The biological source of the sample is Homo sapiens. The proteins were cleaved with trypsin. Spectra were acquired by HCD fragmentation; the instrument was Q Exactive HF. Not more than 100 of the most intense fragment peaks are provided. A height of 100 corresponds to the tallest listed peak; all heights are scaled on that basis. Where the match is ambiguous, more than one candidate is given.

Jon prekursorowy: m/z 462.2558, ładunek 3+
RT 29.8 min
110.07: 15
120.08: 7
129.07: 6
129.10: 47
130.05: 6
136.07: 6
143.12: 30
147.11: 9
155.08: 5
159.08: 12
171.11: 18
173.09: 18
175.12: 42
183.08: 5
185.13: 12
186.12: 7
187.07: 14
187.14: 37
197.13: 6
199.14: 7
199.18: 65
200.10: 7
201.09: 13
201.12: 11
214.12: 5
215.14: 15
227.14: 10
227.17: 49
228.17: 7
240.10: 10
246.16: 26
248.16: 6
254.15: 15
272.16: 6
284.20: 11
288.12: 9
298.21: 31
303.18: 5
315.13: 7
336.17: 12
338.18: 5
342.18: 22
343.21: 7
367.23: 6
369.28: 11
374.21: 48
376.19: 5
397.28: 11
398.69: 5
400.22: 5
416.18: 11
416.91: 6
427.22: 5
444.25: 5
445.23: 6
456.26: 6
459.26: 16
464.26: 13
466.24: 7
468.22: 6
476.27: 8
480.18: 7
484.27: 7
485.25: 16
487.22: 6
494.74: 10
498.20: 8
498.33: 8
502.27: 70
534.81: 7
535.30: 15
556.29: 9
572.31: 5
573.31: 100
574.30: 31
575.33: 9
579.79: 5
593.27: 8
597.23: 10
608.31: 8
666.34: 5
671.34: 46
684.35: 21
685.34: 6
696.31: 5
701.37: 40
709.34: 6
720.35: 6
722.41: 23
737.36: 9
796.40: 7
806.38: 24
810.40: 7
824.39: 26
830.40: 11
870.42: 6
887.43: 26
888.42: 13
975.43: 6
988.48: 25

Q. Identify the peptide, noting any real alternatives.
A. LLAVTGEQAQQAR
Reliability: confident

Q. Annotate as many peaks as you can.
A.
ion	m/z
internal AV-CO	143.12
internal TG	159.08
internal AV	171.11
y1	175.12
internal LA	185.13
internal GE	187.07
a2	199.18
internal QA	200.10
internal VT	201.12
b2	227.17
y2	246.16
internal AVT-H2O	254.15
internal AVT	272.16
internal LAV	284.20
internal TGE	288.12
b3	298.21
internal GEQ	315.13
a4	369.28
y3	374.21
b4	397.28
y9 2+	494.74
b5	498.33
y4	502.27
y5-NH3	556.29
y5	573.31
y11 2+	579.79
y6	701.37
y7	830.40
y8	887.43
y9	988.48